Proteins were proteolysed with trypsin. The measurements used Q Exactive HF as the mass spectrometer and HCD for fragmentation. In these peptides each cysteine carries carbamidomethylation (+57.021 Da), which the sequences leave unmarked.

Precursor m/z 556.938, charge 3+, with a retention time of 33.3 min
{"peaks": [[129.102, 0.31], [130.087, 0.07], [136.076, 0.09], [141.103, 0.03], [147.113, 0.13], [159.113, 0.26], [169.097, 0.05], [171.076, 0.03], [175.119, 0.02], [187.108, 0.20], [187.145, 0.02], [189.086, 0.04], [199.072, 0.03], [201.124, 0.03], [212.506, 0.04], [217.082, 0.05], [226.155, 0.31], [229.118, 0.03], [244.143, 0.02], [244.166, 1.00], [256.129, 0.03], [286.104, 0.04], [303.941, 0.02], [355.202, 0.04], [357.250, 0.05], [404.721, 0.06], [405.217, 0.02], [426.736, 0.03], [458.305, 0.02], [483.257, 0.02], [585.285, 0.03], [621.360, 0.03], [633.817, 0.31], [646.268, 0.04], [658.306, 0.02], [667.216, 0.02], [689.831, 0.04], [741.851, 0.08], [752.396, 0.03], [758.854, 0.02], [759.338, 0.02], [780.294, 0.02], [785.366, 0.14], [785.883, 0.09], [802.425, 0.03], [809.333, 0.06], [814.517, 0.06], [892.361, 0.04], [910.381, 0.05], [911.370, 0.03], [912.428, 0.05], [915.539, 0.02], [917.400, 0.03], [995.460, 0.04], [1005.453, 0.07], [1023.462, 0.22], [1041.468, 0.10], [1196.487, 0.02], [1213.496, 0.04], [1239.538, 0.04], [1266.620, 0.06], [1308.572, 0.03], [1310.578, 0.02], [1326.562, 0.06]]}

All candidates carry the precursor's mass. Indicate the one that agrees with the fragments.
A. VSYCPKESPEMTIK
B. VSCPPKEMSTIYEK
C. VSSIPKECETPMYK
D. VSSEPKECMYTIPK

The peptide is VSSEPKECMYTIPK (D).

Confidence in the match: 99%
Fragment matches: 244.17 y2; 129.10 y1-18; 226.16 y2-18; 633.82 y10^2+; 159.11 a2; 1023.46 y8-18; 187.11 b2; 785.37 y13^2+; 147.11 y1; 1041.47 y8; 136.08 immonium Y; 741.85 y12^2+; 130.09 y1-17; 1266.62 y10; 809.33 int. PKECMY; 912.43 y7; 169.10 b2-18; 357.25 y3; 217.08 int. SE; 646.27 int. PKECM; 189.09 int. SE-28; 585.29 y9^2+; 199.07 int. SE-18; 917.40 b8; 621.36 y5; 752.40 y6; 256.13 b3-18